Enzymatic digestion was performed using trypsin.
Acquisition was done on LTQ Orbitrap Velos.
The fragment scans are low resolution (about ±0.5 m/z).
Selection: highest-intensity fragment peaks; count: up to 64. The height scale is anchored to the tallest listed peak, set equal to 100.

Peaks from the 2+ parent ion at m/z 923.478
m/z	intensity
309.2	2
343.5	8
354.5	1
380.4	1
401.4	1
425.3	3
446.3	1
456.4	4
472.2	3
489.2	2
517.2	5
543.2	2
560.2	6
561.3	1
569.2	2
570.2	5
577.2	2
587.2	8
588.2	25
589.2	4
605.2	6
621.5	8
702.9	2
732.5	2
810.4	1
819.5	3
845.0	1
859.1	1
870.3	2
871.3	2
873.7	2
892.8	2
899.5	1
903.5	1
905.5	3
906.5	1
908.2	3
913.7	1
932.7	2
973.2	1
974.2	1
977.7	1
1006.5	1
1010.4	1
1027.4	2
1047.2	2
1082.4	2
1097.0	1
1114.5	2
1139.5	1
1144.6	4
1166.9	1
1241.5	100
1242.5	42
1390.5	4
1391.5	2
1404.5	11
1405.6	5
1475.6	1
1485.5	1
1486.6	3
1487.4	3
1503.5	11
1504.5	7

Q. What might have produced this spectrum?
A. AANGGAYPPDLSYIIPAR
Est. probability: 99%

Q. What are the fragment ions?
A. {"1241.5": "y11", "1242.5": "y11 M+1", "588.2": "b7-NH3", "1404.5": "y12", "1503.5": "b15", "587.2": "b7-H2O", "621.5": "y11(2+)", "1504.5": "b15 M+1", "605.2": "b7", "1405.6": "y12 M+1", "1390.5": "b14", "1144.6": "y10", "456.4": "y4", "589.2": "b7-NH3 M+1", "1486.6": "b15-NH3", "819.5": "y7", "425.3": "b6-NH3", "1487.4": "b15-NH3 M+1", "1391.5": "b14 M+1"}

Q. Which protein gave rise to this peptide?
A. Cytochrome c1 (BEMITA_LOCUS985, A0A9N9ZZY1), residues 168 to 185.

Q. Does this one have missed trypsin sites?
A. No missed cleavages.